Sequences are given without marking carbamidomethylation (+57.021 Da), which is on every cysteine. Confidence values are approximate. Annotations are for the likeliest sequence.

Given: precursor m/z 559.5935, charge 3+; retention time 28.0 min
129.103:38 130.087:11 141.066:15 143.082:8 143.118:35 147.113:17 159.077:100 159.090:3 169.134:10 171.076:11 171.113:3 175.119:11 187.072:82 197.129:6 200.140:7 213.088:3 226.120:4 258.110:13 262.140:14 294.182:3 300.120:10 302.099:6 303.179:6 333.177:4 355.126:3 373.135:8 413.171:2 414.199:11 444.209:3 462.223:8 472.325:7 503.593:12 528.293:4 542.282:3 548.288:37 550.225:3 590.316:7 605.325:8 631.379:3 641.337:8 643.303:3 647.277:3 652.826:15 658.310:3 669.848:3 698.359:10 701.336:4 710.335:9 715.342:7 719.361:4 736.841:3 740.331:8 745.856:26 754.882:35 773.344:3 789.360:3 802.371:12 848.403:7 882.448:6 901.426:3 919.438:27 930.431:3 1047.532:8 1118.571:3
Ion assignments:
147.11 → y1 +K
262.14 → y2 +D
333.18 → y3 +A
462.22 → y4 +E
590.32 → y5 +K
719.36 → y6 +E
848.40 → y7 +E
919.44 → y8 +A
1047.53 → y9 +K
1118.57 → y10 +A
652.83 → y12++ +GE
710.34 → y13++ +D
745.86 → y14++ +A
187.07 → b2 +DA
258.11 → b3 +A
373.14 → b4 +D
129.10 → y1-H2O
130.09 → y1-NH3
444.21 → y4-H2O
901.43 → y8-H2O
736.84 → y14-H2O++
355.13 → b4-H2O
740.33 → b8-H2O
159.08 → a2
143.08 → internal AA
200.14 → internal AK
302.10 → internal DGE
Proposed sequence: DAADGEAKAEEKEADK
Probability correct: 99%
PTMs: none
Elemental formula: C67H109N19O31
Error: +3.0 ppm
Explained intensity: 59%
Bonds covered: 13 of 15
Source protein: Brain acid soluble protein 1 (Basp1, Q91XV3)
Taxon: Mus musculus

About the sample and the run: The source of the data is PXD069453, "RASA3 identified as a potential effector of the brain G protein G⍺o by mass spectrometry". The origin of the sample is Mus musculus. Conditions of this sample: material: whole brain lysate immunoprecipitate; treatment: anti-Gαo IP, GDP; dose: 100 µM nucleotide; extract: gel plug in-gel tryptic digest. Proteolysis was carried out with trypsin. Instrument: Q Exactive Plus (fragmentation by HCD).